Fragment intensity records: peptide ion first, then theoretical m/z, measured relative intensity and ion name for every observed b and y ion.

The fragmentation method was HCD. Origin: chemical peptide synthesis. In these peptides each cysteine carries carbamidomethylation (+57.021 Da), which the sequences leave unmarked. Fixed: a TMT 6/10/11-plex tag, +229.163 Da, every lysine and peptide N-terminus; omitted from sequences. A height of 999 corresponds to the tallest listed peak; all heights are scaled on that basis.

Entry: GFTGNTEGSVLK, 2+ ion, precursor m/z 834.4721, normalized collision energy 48
287.192 <999> "b(1)";
376.276 <509> "y(1)";
434.260 <430> "b(2)";
489.360 <200> "y(2)";
535.308 <190> "b(3)";
588.428 <40> "y(3)";
592.329 <130> "b(4)";
675.460 <20> "y(4)";
706.372 <240> "b(5)";
732.482 <40> "y(5)";
807.420 <60> "b(6)";
861.524 <10> "y(6)";
936.462 <60> "b(7)";
993.484 <60> "b(8)";
1080.516 <40> "b(9)"

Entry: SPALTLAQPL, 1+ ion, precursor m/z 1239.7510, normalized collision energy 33
132.102 <20> "y(1)";
229.155 <50> "y(2)";
317.202 <300> "b(1)";
485.292 <300> "b(3)";
598.376 <509> "b(4)";
699.424 <769> "b(5)";
812.508 <729> "b(6)";
883.545 <999> "b(7)";
1011.604 <949> "b(8)"

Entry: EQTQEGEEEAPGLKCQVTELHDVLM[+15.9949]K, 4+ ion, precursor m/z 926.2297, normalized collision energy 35
318.701 <30> "y(3)^2";
359.213 <318> "b(1)";
376.276 <651> "y(1)";
487.271 <318> "b(2)";
494.278 <560> "y(6)^2";
523.311 <500> "y(2)";
550.820 <227> "y(7)^2";
588.319 <348> "b(3)";
636.395 <681> "y(3)";
665.866 <61> "y(9)^2";
715.400 <45> "y(10)^2";
716.378 <757> "b(4)";
735.464 <409> "y(4)";
781.437 <242> "y(16)^3";
805.116 <121> "y(17)^3";
845.420 <984> "b(5)";
850.491 <711> "y(5)";
859.444 <45> "y(12)^2";
891.145 <61> "y(19)^3";
902.442 <424> "b(6)";
951.476 <166> "b(21)^3";
987.549 <363> "y(6)";
989.818 <999> "b(22)^3";
993.015 <242> "b(14)^2";
1022.841 <242> "b(23)^3";
1031.484 <757> "b(7)";
1038.073 <45> "y(13)^2";
1060.536 <136> "b(24)^3";
1073.030 <91> "b(15)^2";
1100.634 <136> "y(7)";
1137.060 <242> "b(16)^2";
1160.527 <500> "b(8)";
1171.652 <424> "y(16)^2";
1186.594 <227> "b(17)^2";
1207.171 <91> "y(17)^2";
1237.118 <212> "b(18)^2";
1289.569 <741> "b(9)";
1301.639 <954> "b(19)^2";
1330.724 <61> "y(9)";
1358.181 <500> "b(20)^2";
1360.607 <969> "b(10)"

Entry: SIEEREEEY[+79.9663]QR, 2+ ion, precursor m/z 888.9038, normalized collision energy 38
175.119 <999> "y(1)";
303.178 <140> "y(2)";
317.202 <599> "b(1)";
422.740 <60> "b(5)^2";
430.286 <320> "b(2)";
487.261 <110> "b(6)^2";
545.222 <90> "y(7)^2";
546.207 <500> "y(3)";
551.783 <120> "b(7)^2";
559.329 <729> "b(3)";
609.743 <170> "y(8)^2";
616.304 <200> "b(8)^2";
674.264 <50> "y(9)^2";
675.250 <310> "y(4)";
688.371 <390> "b(4)";
730.806 <80> "y(10)^2";
737.819 <140> "b(9)^2";
801.848 <430> "b(10)^2";
804.292 <110> "y(5)";
844.473 <240> "b(5)";
933.335 <170> "y(6)";
973.515 <120> "b(6)";
1089.436 <70> "y(7)";
1102.558 <160> "b(7)";
1218.479 <80> "y(8)";
1231.600 <190> "b(8)";
1602.689 <140> "b(10)"